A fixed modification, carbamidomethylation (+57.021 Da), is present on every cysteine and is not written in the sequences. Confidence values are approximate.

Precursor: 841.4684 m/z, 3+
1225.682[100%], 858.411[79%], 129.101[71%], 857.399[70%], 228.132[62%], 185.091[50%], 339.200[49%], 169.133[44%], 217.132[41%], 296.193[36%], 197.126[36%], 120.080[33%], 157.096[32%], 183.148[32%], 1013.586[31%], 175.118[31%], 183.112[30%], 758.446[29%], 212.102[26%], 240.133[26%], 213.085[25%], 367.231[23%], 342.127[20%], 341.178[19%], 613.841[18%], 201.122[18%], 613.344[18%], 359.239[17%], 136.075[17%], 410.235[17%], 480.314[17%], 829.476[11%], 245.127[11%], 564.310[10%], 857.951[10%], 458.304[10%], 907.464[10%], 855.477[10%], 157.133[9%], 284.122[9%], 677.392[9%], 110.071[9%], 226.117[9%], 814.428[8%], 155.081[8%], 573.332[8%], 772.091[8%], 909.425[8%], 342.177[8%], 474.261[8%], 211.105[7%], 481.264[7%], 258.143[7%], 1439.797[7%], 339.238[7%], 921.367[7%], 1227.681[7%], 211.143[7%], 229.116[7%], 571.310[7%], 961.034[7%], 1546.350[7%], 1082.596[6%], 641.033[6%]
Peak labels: {"120.080": "imm(F)", "129.101": "a2", "157.096": "b2", "175.118": "y1", "240.133": "b3-H2O", "258.143": "b3", "284.122": "int(PDA)", "339.200": "int(PIQ)", "341.178": "b4-H2O", "342.177": "int(PFP)", "410.235": "int(PIQA)", "458.304": "y4", "573.332": "y5", "613.344": "y12 2+", "613.841": "y12 2+ isotope", "758.446": "y7", "829.476": "y8", "855.477": "y17 2+", "1082.596": "y21 2+", "1225.682": "y12", "1439.797": "y14"}
Likeliest peptide: GVTTPFPIQAATIPDALAGKDILGR (high, 90%)
Mods: none; Chemical formula: C114H188N30O34; Calculated monoisotopic mass: 2521.3904 Da; Error: -2.8 ppm; Intensity explained: 37%; Measured neutral mass: 2521.383 Da; Cleavage: one end was not made by the enzyme; Residues the ladder does not order: G1-V2, P5-I8, Q9-A11, T12-I13, P14-L17, G19-K20, I22-G24

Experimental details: Species: Streptomyces coelicolor A3(2). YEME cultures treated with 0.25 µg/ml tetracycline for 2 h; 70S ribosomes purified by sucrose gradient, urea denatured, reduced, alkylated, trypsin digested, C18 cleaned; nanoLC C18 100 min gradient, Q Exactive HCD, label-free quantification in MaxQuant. Experimental condition: strain: A3(2); material: 70S ribosome fraction; genotype: wild type; treatment: untreated. enzyme=trypsin. Run on Q Exactive, fragmented with HCD.